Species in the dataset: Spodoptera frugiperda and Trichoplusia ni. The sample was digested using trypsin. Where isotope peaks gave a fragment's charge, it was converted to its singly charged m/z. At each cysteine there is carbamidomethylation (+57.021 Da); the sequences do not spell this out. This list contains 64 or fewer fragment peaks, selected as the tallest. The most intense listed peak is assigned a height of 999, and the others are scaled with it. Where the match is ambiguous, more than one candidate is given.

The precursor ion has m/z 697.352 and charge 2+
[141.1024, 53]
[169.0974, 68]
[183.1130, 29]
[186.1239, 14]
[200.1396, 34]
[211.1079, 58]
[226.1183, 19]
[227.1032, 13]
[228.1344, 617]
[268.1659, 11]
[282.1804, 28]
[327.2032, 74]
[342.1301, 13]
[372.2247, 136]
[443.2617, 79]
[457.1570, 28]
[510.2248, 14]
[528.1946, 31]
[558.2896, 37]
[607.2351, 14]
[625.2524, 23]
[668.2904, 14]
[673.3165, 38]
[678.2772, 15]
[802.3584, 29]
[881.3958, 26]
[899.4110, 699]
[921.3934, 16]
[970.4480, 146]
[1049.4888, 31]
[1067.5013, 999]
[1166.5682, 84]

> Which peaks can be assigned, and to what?
- y10, 1067.5013
- y8, 899.4110
- b2, 228.1344
- y9, 970.4480
- y3, 372.2247
- y11, 1166.5682
- y4, 443.2617
- b3, 327.2032
- internal PA, 169.0974
- b2-17, 211.1079
- internal PA-28, 141.1024
- y6, 673.3165
- y5, 558.2896
- a2, 200.1396
- internal PEDDA, 528.1946
- y10-18, 1049.4888
- y7, 802.3584
- internal PEDD, 457.1570
- y8-18, 881.3958
- internal PQ, 226.1183
- internal PED, 342.1301
- internal PE, 227.1032
- internal VPA, 268.1659

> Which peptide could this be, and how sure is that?
LNVPAPEDDAPQK 0.99

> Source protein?
Uncharacterized protein LOC113496472 (LOC113496472, A0A7E5VT48, Trichoplusia ni), residues 388 to 400.

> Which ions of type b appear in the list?
b2 and b3.

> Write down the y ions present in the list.
y3, y4, y5, y6, y7, y8, y9, y10 and y11.

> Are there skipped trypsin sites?
Missed sites: 0.